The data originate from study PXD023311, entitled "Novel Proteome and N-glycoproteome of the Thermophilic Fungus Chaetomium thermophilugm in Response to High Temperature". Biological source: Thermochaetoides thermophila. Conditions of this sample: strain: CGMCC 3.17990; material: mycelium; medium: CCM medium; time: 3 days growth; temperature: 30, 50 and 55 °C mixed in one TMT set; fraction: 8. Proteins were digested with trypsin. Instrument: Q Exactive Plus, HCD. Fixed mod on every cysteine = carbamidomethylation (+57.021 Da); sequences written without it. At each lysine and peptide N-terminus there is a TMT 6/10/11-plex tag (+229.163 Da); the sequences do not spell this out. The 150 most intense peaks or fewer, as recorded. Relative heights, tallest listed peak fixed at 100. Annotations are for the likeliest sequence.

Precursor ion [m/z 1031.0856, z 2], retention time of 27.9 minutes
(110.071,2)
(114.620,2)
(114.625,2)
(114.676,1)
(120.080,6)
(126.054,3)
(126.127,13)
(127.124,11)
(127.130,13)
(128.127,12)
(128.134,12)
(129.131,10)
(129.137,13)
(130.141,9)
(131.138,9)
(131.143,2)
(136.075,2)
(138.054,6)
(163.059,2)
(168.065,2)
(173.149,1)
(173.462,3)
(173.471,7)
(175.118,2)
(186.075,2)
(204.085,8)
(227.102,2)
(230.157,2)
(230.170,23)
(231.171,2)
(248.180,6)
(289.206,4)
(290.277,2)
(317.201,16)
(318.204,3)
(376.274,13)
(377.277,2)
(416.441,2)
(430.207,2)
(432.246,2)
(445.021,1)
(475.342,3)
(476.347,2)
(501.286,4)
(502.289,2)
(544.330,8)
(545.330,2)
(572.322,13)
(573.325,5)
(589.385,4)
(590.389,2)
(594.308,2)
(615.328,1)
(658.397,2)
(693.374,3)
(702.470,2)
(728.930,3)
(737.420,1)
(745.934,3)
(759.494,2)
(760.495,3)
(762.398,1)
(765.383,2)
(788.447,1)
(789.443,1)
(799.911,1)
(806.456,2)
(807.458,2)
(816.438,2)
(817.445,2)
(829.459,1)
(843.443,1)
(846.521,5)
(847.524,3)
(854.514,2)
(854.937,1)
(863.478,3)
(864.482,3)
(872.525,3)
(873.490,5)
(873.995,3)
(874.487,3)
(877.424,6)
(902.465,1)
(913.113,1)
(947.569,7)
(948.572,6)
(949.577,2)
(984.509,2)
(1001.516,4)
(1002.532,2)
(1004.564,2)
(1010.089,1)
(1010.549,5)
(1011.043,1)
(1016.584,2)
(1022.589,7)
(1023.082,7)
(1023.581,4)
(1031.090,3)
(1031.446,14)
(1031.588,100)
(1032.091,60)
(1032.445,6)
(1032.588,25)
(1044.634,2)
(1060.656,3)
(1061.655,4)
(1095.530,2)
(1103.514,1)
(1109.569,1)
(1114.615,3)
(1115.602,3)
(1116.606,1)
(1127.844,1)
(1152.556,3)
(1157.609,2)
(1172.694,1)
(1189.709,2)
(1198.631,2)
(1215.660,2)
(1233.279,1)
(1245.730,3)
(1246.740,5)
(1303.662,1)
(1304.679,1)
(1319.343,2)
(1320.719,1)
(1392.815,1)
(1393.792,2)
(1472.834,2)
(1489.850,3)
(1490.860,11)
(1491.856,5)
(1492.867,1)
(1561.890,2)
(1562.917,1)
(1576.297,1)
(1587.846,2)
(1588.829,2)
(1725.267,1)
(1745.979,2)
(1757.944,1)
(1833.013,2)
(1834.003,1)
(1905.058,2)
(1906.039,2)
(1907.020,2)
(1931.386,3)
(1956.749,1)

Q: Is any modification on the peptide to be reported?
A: No reportable modification.

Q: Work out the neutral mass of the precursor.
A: 2060.157 Da, from (m/z − 1.00728) × 2.

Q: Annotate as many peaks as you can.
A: 120.08: F immonium, 126.13: reporter, 127.12: reporter, 127.13: reporter, 128.13: reporter, 128.13: reporter, 129.13: reporter, 129.14: reporter, 130.14: reporter, 131.14: reporter, 131.14: reporter, 230.17: intact tag, 231.17: intact tag M+1, 289.21: a1, 317.20: b1, 318.20: b1 M+1, 376.27: y1, 377.28: y1 M+1, 430.21: PFGQ internal, 475.34: y2, 476.35: y2 M+1, 501.29: b3, 502.29: b3 M+1, 544.33: a4, 545.33: a4 M+1, 572.32: b4, 573.33: b4 M+1, 589.39: y3, 590.39: y3 M+1, 702.47: y4, 759.49: y5, 788.45: a6, 789.44: a6 M+1, 816.44: b6, 817.45: b6 M+1, 846.52: y6, 847.52: y6 M+1, 947.57: y7, 948.57: y7 M+1, 949.58: y7 M+2, 1001.52: b8, 1031.09: p++, 1060.66: y8, 1114.62: b9, 1198.63: b10-NH3, 1215.66: b10, 1245.73: y10, 1392.82: y11, 1472.83: y12-NH3, 1489.85: y12

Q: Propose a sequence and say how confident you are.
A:
  SPSAPFGQLTSGLNVK (confidence 0.99)

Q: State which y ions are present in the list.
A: y1, y2, y3, y4, y5, y6, y7, y8, y10, y11 and y12.

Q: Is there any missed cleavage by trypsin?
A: It has none.

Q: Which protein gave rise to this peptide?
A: AMP-dependent synthetase/ligase domain-containing protein (CTHT_0028540, G0S7R4, Chaetomium thermophilum), residues 74 to 89.